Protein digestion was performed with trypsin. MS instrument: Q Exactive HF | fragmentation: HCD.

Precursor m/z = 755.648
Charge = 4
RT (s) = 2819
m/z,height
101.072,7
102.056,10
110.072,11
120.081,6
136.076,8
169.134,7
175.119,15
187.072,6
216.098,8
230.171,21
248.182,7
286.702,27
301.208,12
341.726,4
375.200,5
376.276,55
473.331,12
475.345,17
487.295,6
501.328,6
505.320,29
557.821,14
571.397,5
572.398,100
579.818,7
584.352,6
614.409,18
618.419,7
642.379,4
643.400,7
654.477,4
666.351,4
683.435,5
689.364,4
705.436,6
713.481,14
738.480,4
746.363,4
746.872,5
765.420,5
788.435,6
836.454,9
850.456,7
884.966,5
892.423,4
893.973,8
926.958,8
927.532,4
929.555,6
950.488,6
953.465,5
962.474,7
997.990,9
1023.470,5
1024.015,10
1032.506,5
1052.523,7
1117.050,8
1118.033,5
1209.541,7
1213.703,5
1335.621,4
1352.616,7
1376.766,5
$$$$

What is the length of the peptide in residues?
The peptide has 23 residues.

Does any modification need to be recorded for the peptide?
Yes, it carries a TMT 6/10/11-plex tag on the N-terminus and a TMT 6/10/11-plex tag on K23.

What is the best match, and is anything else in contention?
1. (+229.16)-TVALVTDNAVYHWSMEGESQPVK(+229.16) (prob. 0.99)

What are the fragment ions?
{"imm Q": 101.072, "imm E": 102.056, "imm H": 110.072, "imm Y": 136.076, "internal-EG": 187.072, "internal-SQ": 216.098, "tag ion": 230.171, "y3²⁺": 286.702, "y1": 376.276, "a3": 473.331, "y2": 475.345, "b3": 501.328, "y3": 572.398, "b4": 614.409, "y4-NH3": 683.435, "b5": 713.481, "b13²⁺": 850.456, "b14-H2O²⁺": 884.966, "b14²⁺": 893.973, "b7": 929.555, "b15-H2O²⁺": 950.488, "b16²⁺": 1024.015, "b17²⁺": 1052.523, "b18²⁺": 1117.050, "b10": 1213.703, "b11": 1376.766}

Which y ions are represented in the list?
y1, y2 and y3.

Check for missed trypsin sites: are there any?
No missed cleavages.

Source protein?
Clathrin heavy chain 1 (Cltc, P11442), residues 118 to 140.